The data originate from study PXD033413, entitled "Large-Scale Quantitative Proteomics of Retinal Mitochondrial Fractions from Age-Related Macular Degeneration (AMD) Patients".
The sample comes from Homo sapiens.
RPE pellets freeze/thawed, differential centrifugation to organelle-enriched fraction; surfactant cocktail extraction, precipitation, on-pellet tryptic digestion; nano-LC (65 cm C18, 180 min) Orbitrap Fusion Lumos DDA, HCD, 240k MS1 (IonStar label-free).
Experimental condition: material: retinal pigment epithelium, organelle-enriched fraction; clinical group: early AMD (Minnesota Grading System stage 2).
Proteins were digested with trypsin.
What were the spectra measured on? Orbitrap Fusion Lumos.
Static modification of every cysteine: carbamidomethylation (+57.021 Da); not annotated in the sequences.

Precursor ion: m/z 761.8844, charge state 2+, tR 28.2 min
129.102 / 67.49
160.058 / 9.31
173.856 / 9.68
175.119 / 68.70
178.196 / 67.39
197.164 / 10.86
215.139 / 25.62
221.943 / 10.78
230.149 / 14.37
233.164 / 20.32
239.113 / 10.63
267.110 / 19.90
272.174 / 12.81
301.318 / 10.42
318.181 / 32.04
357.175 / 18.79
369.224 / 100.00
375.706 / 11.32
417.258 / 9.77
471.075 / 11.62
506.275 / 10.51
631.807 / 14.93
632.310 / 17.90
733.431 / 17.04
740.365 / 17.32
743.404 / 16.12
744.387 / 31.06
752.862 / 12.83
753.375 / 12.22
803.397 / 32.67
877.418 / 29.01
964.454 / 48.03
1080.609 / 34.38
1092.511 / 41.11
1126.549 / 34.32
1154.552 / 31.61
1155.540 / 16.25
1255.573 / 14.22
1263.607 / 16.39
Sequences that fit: {"FLGLQSHD[Dehydrated]HHPPR": "85%", "something unlisted": "15%"}
PTMs: dehydration on D8; Monoisotopic mass: 1521.7589 Da; Intensity explained: 50%; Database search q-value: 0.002; Source protein: Bestrophin-1 (BEST1, O76090); Position in protein: 393-405; Species: Homo sapiens; Precursor neutral mass: 1521.754 Da; Order taken from the database: F1-L2, D8-H9
Ion assignments:
129.102 / 67.49 [unknown]
160.058 / 9.31 [unknown]
173.856 / 9.68 [unknown]
175.119 / 68.70 [y1]
178.196 / 67.39 [unknown]
197.164 / 10.86 [unknown]
215.139 / 25.62 [unknown]
221.943 / 10.78 [unknown]
230.149 / 14.37 [unknown]
233.164 / 20.32 [a2]
239.113 / 10.63 [unknown]
267.110 / 19.90 [unknown]
272.174 / 12.81 [y2]
301.318 / 10.42 [unknown]
318.181 / 32.04 [b3]
357.175 / 18.79 [unknown]
369.224 / 100.00 [y3]
375.706 / 11.32 [unknown]
417.258 / 9.77 [unknown]
471.075 / 11.62 [unknown]
506.275 / 10.51 [y4]
631.807 / 14.93 [y11^2]
632.310 / 17.90 [y11^2 iso1]
733.431 / 17.04 [unknown]
740.365 / 17.32 [y6]
743.404 / 16.12 [unknown]
744.387 / 31.06 [unknown]
752.862 / 12.83 [unknown]
753.375 / 12.22 [prec-17^2]
803.397 / 32.67 [unknown]
877.418 / 29.01 [y7]
964.454 / 48.03 [y8]
1080.609 / 34.38 [unknown]
1092.511 / 41.11 [y9]
1126.549 / 34.32 [a10]
1154.552 / 31.61 [b10]
1155.540 / 16.25 [unknown]
1255.573 / 14.22 [unknown]
1263.607 / 16.39 [unknown]